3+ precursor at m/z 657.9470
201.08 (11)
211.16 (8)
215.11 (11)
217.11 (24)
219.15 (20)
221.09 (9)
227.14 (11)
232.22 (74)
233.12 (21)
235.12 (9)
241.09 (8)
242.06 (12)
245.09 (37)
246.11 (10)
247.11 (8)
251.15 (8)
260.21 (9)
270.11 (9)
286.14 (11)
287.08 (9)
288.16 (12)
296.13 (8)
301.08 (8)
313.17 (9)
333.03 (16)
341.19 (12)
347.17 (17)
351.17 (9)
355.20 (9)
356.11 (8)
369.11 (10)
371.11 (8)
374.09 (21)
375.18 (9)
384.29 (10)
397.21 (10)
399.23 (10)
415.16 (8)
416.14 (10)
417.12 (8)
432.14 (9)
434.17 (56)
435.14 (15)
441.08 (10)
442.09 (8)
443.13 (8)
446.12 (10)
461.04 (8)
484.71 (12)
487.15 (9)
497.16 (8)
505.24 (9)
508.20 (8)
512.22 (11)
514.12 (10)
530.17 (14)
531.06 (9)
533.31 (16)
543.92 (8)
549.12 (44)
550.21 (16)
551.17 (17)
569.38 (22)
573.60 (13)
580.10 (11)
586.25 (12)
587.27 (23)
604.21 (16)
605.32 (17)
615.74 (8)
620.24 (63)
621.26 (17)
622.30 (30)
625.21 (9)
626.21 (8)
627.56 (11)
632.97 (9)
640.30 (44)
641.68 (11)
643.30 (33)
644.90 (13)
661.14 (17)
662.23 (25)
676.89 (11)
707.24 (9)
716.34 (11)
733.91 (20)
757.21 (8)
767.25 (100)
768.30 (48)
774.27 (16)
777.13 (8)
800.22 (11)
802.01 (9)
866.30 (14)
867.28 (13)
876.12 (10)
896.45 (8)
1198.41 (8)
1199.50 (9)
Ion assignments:
| m/z | ion |
|---|---|
| 232.22 | y2 +GR |
| 347.17 | y3 +N(deam) |
| 434.17 | y4 +S |
| 549.12 | y5 +D |
| 620.24 | y6 +A |
| 767.25 | y7 +F |
| 866.30 | y8 +V |
| 1198.41 | y11 +GDC(cam) |
| 245.09 | b2 +DE |
| 374.09 | b3 +E |
| 461.04 | b4 +S |
| 774.27 | b7 +SLL |
| 676.89 | b12 2+ |
| 215.11 | y2-NH3 |
| 530.17 | b5-H2O |
| 643.30 | b6-H2O |
| 416.14 | y4-H2O or b8 2+ |
| 435.14 | y4 M+1 |
| 550.21 | y5 M+1 |
| 621.26 | y6 M+1 |
| 768.30 | y7 M+1 |
Matches:
1. DEESSLLGDC(cam)VFADSN(deam)GR	98%
Elemental formula: C79H122N22O35S
Calculated monoisotopic mass: 1970.8164 Da
Intensity explained: 40%
Backbone bonds with an ion: 11 of 17
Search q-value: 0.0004
Organism: Homo sapiens
Stretches of unproven order: D1-E2, S5-L7, G8-C10, G17-R18

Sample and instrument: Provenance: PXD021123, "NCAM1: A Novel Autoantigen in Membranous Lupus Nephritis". Species sampled: Homo sapiens. Protein cleavage by trypsin. Acquired on Orbitrap Fusion Lumos with HCD. Expect fragment mass errors of up to 0.5 m/z.